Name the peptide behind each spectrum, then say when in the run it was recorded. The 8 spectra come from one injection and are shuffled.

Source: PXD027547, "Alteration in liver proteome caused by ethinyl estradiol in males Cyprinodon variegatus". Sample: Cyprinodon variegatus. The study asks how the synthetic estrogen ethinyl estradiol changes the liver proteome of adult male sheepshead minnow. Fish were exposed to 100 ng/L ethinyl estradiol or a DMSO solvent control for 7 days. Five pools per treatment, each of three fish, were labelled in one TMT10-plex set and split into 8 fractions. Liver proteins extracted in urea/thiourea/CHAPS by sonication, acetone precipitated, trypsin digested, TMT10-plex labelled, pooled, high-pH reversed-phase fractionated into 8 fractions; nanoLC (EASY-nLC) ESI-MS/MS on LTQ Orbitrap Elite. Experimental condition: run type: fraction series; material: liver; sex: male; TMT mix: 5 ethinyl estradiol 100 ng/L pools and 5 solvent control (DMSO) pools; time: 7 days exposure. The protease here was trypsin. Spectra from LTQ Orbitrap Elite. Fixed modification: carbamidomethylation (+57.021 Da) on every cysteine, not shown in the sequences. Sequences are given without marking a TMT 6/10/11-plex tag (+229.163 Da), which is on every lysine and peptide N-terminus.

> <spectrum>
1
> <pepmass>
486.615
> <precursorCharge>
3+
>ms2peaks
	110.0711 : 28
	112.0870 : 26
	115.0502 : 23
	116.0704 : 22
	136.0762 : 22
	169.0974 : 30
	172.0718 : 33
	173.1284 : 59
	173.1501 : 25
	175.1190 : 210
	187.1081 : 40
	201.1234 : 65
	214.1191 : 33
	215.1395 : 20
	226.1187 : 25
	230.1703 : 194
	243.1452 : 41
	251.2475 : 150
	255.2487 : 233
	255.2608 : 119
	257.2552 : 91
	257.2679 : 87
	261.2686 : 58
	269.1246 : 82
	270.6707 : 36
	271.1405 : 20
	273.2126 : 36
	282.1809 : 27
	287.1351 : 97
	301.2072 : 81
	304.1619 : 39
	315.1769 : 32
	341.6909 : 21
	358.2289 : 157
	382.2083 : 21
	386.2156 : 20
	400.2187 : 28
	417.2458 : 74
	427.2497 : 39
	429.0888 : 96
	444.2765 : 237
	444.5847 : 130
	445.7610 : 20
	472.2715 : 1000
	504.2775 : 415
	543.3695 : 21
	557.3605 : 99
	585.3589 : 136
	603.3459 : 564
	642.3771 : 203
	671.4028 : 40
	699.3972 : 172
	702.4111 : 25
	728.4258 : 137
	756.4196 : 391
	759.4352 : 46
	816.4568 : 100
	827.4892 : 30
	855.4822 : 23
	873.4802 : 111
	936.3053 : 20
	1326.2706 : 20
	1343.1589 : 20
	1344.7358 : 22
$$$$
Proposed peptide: AGNLGGGVVSIER
Confidence: confident
Assignments:
* 112.0870 = R-NH3 immonium
* 115.0502 = internal GG
* 169.0974 = internal VS-H2O
* 172.0718 = internal GN
* 173.1284 = internal SI-CO
* 175.1190 = y1
* 187.1081 = internal VS
* 201.1234 = internal SI
* 214.1191 = internal GGV
* 230.1703 = whole tag
* 271.1405 = internal GGGV
* 273.2126 = a1
* 287.1351 = y2-NH3
* 301.2072 = b1
* 304.1619 = y2
* 358.2289 = b2
* 400.2187 = y3-NH3
* 417.2458 = y3
* 444.2765 = a3
* 472.2715 = b3
* 504.2775 = y4
* 557.3605 = a4
* 585.3589 = b4
* 603.3459 = y5
* 642.3771 = b5
* 671.4028 = a6
* 699.3972 = b6
* 702.4111 = y6
* 728.4258 = a7
* 756.4196 = b7
* 759.4352 = y7
* 816.4568 = y8
* 827.4892 = a8
* 855.4822 = b8
* 873.4802 = y9
RT (min): 94.5

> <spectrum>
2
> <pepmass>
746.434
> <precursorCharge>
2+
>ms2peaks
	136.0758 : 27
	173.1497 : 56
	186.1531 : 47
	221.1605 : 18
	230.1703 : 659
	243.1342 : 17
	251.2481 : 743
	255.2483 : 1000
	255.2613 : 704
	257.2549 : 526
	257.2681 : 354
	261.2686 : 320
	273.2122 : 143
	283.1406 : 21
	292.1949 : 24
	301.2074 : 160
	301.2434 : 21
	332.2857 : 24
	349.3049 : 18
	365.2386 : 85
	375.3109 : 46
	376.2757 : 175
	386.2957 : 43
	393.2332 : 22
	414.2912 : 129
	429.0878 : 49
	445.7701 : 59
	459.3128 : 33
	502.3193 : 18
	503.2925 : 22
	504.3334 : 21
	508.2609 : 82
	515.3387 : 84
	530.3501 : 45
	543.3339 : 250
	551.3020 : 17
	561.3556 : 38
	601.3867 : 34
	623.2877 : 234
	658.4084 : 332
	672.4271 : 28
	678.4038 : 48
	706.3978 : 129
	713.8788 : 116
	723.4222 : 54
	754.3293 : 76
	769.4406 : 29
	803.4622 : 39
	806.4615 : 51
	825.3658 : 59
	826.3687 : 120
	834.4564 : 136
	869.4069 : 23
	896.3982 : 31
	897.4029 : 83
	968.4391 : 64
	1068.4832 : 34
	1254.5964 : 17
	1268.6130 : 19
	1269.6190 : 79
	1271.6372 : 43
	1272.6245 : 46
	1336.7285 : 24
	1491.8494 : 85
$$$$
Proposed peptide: ALEYQPGQK
Confidence: confident
Assignments:
* 136.0758 = Y immonium
* 230.1703 = whole tag
* 273.2122 = a1
* 283.1406 = internal QPG
* 301.2074 = b1
* 376.2757 = y1
* 386.2957 = a2
* 414.2912 = b2
* 504.3334 = y2
* 515.3387 = a3
* 543.3339 = b3
* 561.3556 = y3
* 658.4084 = y4
* 678.4038 = a4
* 706.3978 = b4
* 769.4406 = y5-NH3
* 806.4615 = a5
* 834.4564 = b5
* 1491.8494 = precursor
Further peaks fit a co-eluting peptide: YDDMAAAM[Oxidation]K [z=2] - b2 508.2609, b3 623.2877, b4 754.3293, b5 825.3658, b6 896.3982
RT (min): 84.0

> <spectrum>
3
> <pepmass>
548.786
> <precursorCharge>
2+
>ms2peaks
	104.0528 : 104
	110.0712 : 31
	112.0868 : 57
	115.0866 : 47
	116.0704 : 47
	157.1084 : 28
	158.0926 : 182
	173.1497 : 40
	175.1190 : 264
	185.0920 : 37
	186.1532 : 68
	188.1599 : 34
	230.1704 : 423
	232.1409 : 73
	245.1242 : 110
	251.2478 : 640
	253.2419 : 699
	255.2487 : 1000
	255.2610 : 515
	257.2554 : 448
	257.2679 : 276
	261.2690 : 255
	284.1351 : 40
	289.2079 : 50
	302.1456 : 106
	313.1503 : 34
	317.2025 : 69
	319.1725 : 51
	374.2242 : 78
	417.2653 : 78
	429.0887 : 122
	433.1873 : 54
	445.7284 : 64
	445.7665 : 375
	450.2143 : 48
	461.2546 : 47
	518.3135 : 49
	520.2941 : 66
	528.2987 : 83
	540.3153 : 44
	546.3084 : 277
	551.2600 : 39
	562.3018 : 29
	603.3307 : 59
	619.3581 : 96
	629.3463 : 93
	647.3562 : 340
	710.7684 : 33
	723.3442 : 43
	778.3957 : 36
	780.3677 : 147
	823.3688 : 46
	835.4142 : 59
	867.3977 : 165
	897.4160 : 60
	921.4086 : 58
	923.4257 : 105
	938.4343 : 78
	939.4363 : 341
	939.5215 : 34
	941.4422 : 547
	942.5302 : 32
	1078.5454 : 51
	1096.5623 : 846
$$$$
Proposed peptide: SGATTMGSR
Confidence: confident
Assignments:
* 104.0528 = M immonium
* 112.0868 = R-NH3 immonium
* 157.1084 = y1-H2O
* 158.0926 = y1-NH3
* 175.1190 = y1
* 230.1704 = whole tag
* 245.1242 = y2-NH3
* 289.2079 = a1
* 302.1456 = y3-NH3
* 317.2025 = b1
* 319.1725 = y3
* 374.2242 = b2
* 417.2653 = a3
* 433.1873 = y4-NH3
* 450.2143 = y4
* 518.3135 = a4
* 528.2987 = b4-H2O
* 546.3084 = b4
* 551.2600 = y5
* 619.3581 = a5
* 629.3463 = b5-H2O
* 647.3562 = b5
* 723.3442 = y7
* 778.3957 = b6
* 780.3677 = y8
* 835.4142 = b7
* 1096.5623 = precursor
RT (min): 37.3

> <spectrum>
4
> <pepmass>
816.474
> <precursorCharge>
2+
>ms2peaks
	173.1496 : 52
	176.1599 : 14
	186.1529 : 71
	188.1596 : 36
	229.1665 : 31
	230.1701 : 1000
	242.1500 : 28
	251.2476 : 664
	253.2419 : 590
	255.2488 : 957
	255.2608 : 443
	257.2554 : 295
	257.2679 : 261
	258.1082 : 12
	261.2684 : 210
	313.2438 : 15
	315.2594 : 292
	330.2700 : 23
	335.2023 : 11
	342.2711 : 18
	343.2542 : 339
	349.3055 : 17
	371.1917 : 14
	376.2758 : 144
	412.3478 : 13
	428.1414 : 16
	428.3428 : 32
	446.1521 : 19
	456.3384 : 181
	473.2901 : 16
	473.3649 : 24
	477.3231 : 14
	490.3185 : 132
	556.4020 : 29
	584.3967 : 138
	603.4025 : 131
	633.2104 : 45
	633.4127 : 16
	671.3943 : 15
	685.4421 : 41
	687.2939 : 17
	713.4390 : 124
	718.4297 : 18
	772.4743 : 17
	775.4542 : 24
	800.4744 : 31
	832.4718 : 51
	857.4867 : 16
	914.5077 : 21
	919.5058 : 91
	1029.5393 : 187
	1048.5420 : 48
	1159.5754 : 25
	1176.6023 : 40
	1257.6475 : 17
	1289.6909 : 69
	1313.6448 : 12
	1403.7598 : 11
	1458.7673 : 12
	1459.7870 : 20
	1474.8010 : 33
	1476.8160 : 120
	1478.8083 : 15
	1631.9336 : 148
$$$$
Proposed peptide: ILQESGGDINK
Confidence: confident
Assignments:
* 230.1701 = whole tag
* 315.2594 = a1
* 343.2542 = b1
* 371.1917 = internal LQE
* 376.2758 = y1
* 428.3428 = a2
* 456.3384 = b2
* 473.2901 = y2-NH3
* 490.3185 = y2
* 556.4020 = a3
* 584.3967 = b3
* 603.4025 = y3
* 685.4421 = a4
* 713.4390 = b4
* 718.4297 = y4
* 772.4743 = a5
* 775.4542 = y5
* 800.4744 = b5
* 832.4718 = y6
* 857.4867 = b6
* 914.5077 = b7
* 919.5058 = y7
* 1029.5393 = b8
* 1048.5420 = y8
* 1159.5754 = y9-NH3
* 1176.6023 = y9
* 1289.6909 = y10
* 1631.9336 = precursor
RT (min): 97.3

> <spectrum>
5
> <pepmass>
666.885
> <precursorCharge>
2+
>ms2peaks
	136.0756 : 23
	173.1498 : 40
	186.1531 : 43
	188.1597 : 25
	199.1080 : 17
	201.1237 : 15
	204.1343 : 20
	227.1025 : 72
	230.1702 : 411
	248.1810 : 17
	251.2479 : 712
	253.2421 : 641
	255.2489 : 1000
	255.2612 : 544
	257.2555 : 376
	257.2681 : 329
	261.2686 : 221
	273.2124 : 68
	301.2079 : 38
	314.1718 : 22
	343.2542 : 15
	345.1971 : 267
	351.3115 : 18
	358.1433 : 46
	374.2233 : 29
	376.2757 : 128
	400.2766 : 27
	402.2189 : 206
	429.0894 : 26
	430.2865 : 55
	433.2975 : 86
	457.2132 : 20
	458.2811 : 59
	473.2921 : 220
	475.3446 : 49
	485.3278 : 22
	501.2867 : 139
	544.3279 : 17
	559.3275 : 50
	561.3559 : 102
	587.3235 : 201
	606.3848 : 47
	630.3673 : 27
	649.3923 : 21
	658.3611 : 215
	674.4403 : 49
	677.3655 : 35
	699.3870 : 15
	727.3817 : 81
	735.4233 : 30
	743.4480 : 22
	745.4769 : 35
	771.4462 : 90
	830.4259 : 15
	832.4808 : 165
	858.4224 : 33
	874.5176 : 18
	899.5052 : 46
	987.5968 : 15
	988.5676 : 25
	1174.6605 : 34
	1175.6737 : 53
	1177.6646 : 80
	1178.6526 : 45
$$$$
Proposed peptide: DGVPEMVK
Confidence: confident
Assignments:
* 230.1702 = whole tag
* 345.1971 = b1
* 358.1433 = internal PEM
* 374.2233 = a2
* 376.2757 = y1
* 402.2189 = b2
* 457.2132 = internal VPEM
* 473.2921 = a3
* 475.3446 = y2
* 501.2867 = b3
* 606.3848 = y3
* 699.3870 = a5
* 727.3817 = b5
* 735.4233 = y4
* 830.4259 = a6
* 832.4808 = y5
* 858.4224 = b6
* 988.5676 = y7
RT (min): 94.2

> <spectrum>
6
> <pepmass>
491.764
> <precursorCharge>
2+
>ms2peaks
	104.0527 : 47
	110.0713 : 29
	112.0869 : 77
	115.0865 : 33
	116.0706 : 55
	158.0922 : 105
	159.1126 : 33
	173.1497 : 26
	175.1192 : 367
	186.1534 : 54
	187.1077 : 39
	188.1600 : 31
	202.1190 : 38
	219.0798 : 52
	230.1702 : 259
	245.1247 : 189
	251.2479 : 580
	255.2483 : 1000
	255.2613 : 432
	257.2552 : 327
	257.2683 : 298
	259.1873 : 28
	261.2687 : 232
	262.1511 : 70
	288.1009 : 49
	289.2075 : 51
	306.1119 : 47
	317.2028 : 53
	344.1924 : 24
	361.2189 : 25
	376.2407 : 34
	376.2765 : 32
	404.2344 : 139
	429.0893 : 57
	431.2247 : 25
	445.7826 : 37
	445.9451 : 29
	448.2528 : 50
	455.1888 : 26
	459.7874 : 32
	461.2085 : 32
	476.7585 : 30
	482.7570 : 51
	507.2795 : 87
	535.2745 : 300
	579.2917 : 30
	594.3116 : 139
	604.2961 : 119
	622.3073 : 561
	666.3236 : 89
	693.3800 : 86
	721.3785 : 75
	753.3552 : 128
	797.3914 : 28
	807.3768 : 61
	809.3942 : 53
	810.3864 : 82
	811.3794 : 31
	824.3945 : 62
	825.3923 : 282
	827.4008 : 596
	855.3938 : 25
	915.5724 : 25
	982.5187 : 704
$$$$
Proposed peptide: SSMSVSR
Confidence: confident
Assignments:
* 104.0527 = M immonium
* 112.0869 = R-NH3 immonium
* 158.0922 = y1-NH3
* 175.1192 = y1
* 230.1702 = whole tag
* 245.1247 = y2-NH3
* 262.1511 = y2
* 288.1009 = internal SMS-H2O
* 289.2075 = a1
* 306.1119 = internal SMS
* 317.2028 = b1
* 344.1924 = y3-NH3
* 361.2189 = y3
* 376.2407 = a2
* 404.2344 = b2
* 431.2247 = y4-NH3
* 448.2528 = y4
* 482.7570 = precursor-H2O^2
* 507.2795 = a3
* 535.2745 = b3
* 579.2917 = y5
* 594.3116 = a4
* 604.2961 = b4-H2O
* 622.3073 = b4
* 666.3236 = y6
* 693.3800 = a5
* 721.3785 = b5
* 982.5187 = precursor
RT (min): 43.1

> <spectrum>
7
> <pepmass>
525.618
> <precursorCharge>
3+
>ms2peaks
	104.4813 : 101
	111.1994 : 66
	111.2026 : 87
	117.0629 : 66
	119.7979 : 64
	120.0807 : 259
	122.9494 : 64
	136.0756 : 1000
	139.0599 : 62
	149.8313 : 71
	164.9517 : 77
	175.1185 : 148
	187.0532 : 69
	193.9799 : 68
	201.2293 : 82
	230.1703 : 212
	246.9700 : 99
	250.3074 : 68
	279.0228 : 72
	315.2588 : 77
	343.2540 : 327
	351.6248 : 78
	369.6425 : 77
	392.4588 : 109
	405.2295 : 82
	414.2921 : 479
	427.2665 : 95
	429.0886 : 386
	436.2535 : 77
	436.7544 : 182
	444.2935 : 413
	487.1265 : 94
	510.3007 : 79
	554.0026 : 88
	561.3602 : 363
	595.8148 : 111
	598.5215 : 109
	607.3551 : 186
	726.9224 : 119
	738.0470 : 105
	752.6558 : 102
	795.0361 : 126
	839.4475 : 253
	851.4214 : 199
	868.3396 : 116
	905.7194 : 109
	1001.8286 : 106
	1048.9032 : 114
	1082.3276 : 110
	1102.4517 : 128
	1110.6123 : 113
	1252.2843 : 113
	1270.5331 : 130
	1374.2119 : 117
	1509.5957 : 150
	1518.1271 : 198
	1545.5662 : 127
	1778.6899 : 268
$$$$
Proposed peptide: IAFYDEYGVIR
Confidence: confident
Assignments:
* 120.0807 = F immonium
* 136.0756 = Y immonium
* 175.1185 = y1
* 230.1703 = whole tag
* 315.2588 = a1
* 343.2540 = b1
* 414.2921 = b2
* 427.2665 = y4-NH3
* 444.2935 = y4
* 561.3602 = b3
* 607.3551 = y5
* 839.4475 = b5
* 851.4214 = y7
RT (min): 140.1

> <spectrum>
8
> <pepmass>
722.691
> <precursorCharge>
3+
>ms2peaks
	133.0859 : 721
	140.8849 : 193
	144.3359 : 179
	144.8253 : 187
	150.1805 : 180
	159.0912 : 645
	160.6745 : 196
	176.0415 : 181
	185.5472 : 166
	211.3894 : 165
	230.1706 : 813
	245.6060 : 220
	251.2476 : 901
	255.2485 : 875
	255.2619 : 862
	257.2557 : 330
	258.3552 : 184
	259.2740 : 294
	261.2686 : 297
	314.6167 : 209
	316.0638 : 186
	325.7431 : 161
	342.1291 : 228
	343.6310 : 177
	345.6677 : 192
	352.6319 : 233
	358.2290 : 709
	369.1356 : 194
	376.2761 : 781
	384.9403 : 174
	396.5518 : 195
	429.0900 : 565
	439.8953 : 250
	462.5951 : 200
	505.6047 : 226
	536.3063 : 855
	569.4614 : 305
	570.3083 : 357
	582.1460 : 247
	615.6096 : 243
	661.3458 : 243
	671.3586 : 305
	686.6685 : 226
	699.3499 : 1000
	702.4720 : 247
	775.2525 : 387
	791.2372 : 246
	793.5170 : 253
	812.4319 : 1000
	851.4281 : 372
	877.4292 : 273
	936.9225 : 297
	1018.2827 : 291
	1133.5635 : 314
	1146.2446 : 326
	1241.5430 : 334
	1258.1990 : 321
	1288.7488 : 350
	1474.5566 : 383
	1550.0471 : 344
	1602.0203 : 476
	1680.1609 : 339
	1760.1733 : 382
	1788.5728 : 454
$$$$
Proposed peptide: QPDELLDGMSEWCK
Confidence: confident
Assignments:
* 159.0912 = W immonium
* 230.1706 = whole tag
* 342.1291 = internal PDE
* 358.2290 = b1
* 376.2761 = y1
* 536.3063 = y2
* 570.3083 = b3
* 671.3586 = a4
* 699.3499 = b4
* 812.4319 = b5
* 851.4281 = y4
* 1241.5430 = y8
RT (min): 153.1